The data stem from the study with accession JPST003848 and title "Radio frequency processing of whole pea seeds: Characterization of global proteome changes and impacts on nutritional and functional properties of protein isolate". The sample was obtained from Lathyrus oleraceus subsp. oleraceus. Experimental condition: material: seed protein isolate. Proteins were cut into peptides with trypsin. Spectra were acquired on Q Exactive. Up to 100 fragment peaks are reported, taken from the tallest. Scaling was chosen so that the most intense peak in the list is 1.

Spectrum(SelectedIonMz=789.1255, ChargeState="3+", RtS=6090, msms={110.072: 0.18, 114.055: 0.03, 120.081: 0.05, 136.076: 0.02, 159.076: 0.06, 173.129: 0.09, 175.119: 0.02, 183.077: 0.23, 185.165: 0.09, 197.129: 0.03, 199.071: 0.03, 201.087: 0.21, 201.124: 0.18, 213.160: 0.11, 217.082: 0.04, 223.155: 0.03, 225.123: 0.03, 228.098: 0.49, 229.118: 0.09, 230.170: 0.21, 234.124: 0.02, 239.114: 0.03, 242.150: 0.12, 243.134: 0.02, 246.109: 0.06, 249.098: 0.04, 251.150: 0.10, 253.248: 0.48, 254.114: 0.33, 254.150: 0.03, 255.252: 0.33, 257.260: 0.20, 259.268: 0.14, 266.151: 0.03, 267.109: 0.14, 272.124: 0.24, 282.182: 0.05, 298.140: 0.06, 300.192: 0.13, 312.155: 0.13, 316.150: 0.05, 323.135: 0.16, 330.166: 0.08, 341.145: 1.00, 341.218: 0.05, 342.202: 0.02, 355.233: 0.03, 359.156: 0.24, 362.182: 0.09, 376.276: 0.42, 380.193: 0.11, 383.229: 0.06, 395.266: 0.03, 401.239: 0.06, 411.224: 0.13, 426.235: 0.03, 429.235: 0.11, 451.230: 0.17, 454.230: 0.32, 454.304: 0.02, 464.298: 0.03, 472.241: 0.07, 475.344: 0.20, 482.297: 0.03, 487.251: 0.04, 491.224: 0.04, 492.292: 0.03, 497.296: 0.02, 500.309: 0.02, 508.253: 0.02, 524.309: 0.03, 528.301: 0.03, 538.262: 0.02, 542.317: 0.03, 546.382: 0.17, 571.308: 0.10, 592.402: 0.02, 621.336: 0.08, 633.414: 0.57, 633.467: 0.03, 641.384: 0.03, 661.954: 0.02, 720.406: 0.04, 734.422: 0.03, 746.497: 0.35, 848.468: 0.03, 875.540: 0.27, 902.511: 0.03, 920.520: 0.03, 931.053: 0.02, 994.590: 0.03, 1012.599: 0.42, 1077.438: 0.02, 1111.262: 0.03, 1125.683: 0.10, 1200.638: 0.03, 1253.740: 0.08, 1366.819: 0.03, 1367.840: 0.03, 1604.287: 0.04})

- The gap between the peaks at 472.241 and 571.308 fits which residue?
  The separation is 99.067, consistent with valine (V) at residue mass 99.068.

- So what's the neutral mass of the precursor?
  First m/z − 1.00728, then × 3: 2364.355 Da.

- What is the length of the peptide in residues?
  The peptide has 20 residues.

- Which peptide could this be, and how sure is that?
  (ac)-ASASLVESLVLQLHEISAVK(tmt)
ID confidence: secure, 99%

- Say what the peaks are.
  immonium H 110.07
b1 114.06
int. SA 159.08
int. SL-28 173.13
b2-18 183.08
int. LV-28 185.17
int. ES-18 199.07
b2 201.09
int. SL 201.12
int. LV 213.16
int. ES 217.08
int. LH-28 223.16
int. EI-18 225.12
int. SAS-18 228.10
int. VE 229.12
tag ion 230.17
int. HE-28 239.11
int. LQ 242.15
int. EI 243.13
int. SAS 246.11
int. HE-18 249.10
int. LH 251.15
b3-18 254.11
int. HE 267.11
b3 272.12
int. SLV-18 282.18
int. VES-18 298.14
int. SLV 300.19
int. ESL-18 312.16
int. VES 316.15
int. ESL 330.17
b4-18 341.15
int. VLQ 341.22
int. LVE 342.20
int. LQL 355.23
b4 359.16
int. LHE-18 362.18
y1 376.28
int. LHE 380.19
int. SLVE 429.24
b5-18 454.23
int. LVLQ 454.30
b5 472.24
y2 475.34
int. LQLH 492.29
int. QLHE 508.25
y3 546.38
b6 571.31
y4 633.41
y5 746.50
y6 875.54
y7-18 994.59
y7 1012.60
y8 1125.68
y9 1253.74
y10 1366.82